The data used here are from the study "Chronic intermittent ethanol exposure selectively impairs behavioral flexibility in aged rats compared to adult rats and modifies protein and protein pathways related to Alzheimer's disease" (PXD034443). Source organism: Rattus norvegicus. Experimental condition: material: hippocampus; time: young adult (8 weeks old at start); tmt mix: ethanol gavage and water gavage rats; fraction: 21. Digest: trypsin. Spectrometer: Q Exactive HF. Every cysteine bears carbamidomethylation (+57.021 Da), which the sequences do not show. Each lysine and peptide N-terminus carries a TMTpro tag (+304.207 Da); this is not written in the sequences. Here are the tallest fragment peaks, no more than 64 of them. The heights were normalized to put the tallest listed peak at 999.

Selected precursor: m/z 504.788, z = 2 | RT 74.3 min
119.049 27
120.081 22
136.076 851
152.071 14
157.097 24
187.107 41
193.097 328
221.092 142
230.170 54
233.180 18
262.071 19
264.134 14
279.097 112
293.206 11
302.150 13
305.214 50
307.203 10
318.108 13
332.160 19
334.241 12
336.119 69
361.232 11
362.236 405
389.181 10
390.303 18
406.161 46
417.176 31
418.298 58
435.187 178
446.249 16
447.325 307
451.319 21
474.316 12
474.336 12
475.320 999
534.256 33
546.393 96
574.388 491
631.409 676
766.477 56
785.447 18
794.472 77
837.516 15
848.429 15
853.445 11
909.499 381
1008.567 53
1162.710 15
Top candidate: GIVGYD[Dehydrated]V
Estimated confidence: 65%
Peak assignments:
mz,ion
475.320,b2
136.076,imm Y
631.409,b4
574.388,b3
362.236,b1
193.097,internal GY-CO
447.325,a2
435.187,y4
221.092,internal GY
546.393,a3
794.472,b5
766.477,a5
1008.567,p
305.214,cleaved tag
534.256,y5
417.176,y4-H2O
157.097,internal VG
318.108,internal GYD[Dehydrated]
334.241,a1